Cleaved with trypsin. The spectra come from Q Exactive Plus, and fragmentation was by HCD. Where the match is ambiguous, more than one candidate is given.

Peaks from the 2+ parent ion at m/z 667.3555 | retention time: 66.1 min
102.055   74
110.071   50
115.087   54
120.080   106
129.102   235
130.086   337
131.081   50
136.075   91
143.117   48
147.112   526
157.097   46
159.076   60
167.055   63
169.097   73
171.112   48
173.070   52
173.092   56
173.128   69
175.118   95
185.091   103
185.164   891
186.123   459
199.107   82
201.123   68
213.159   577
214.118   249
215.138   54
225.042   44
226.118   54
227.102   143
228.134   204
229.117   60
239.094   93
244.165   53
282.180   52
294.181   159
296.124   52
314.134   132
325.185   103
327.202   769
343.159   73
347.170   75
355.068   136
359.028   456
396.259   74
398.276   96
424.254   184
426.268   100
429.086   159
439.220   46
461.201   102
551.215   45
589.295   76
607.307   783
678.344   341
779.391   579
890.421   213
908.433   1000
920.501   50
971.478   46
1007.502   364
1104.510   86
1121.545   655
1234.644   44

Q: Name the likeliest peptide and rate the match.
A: VLNVETAPSEFK
Match probability: 0.99

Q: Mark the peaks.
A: 102.055 -> imm. E, 120.080 -> imm. F, 129.102 -> y1-H2O, 130.086 -> y1-NH3, 147.112 -> y1, 157.097 -> internal PS-CO, 169.097 -> internal AP, 173.092 -> internal TA, 185.091 -> internal PS, 185.164 -> a2, 186.123 -> internal NV-CO, 201.123 -> internal VE-CO, 213.159 -> b2, 214.118 -> internal NV, 228.134 -> internal LN, 229.117 -> internal VE, 294.181 -> y2, 296.124 -> internal PSE-H2O, 314.134 -> internal PSE, 327.202 -> b3, 343.159 -> internal NVE, 398.276 -> a4, 426.268 -> b4, 461.201 -> internal PSEF, 589.295 -> y5-H2O, 607.307 -> y5, 678.344 -> y6, 779.391 -> y7, 890.421 -> y8-H2O, 908.433 -> y8, 1007.502 -> y9, 1104.510 -> y10-NH3, 1121.545 -> y10

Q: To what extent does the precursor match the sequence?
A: Computed m/z 667.3535, giving +2.9 ppm error.

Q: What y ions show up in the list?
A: y1, y2, y5, y6, y7, y8, y9 and y10.

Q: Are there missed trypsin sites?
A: No missed sites.